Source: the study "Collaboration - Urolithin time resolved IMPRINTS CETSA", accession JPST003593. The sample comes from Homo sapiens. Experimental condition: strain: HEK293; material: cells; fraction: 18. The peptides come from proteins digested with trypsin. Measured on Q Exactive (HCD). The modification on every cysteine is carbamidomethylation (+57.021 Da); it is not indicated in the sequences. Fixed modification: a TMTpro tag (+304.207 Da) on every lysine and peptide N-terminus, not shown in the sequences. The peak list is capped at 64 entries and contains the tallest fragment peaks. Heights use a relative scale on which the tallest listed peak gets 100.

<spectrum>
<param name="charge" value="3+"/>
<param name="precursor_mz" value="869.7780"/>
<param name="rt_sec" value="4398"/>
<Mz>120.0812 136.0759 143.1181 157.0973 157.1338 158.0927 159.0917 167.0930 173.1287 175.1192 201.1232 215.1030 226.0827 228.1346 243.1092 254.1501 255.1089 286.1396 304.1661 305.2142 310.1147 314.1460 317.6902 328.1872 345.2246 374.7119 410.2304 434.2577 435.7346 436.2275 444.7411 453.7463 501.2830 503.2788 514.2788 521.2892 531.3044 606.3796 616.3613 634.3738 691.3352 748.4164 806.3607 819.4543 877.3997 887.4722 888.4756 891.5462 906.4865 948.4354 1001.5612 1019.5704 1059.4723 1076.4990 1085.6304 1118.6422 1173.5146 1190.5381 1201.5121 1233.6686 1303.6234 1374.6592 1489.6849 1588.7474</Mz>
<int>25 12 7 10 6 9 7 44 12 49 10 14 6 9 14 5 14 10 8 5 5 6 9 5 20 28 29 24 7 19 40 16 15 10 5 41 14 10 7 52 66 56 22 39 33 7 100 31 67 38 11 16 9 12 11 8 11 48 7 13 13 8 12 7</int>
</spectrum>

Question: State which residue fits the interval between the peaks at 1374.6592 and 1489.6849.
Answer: They sit 115.0257 apart, and that matches aspartate (D) (residue mass 115.0269).

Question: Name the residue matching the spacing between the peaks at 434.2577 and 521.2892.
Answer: The gap comes to 87.0315. The residue that fits is serine (S), residue mass 87.0320.

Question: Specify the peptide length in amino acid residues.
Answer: It has 21 residues.

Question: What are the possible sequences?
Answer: ESLNASIVDAINQAADCWGIR (very strong, 99%)

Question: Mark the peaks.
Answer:
- y1-17, 158.0927
- immonium W, 159.0917
- int. SL-28, 173.1287
- y1, 175.1192
- int. SL, 201.1232
- int. VD, 215.1030
- int. LN, 228.1346
- int. NQ, 243.1092
- int. VDA, 286.1396
- cleaved tag, 305.2142
- int. NQA, 314.1460
- int. IVD, 328.1872
- y3, 345.2246
- b1, 434.2577
- b2-18, 503.2788
- y4-17, 514.2788
- b2, 521.2892
- y4, 531.3044
- a3, 606.3796
- b3-18, 616.3613
- b3, 634.3738
- y5, 691.3352
- b4, 748.4164
- y6, 806.3607
- b5, 819.4543
- y7, 877.3997
- b6-18, 888.4756
- b6, 906.4865
- y8, 948.4354
- b7-18, 1001.5612
- b7, 1019.5704
- y9-17, 1059.4723
- y9, 1076.4990
- b8, 1118.6422
- y10-17, 1173.5146
- y10, 1190.5381
- b9, 1233.6686
- y11, 1303.6234
- y12, 1374.6592
- y13, 1489.6849
- y14, 1588.7474

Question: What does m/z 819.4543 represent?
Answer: mz=819.4543; ion=b5; description=the first 5 residues (ESLNA), charge 1+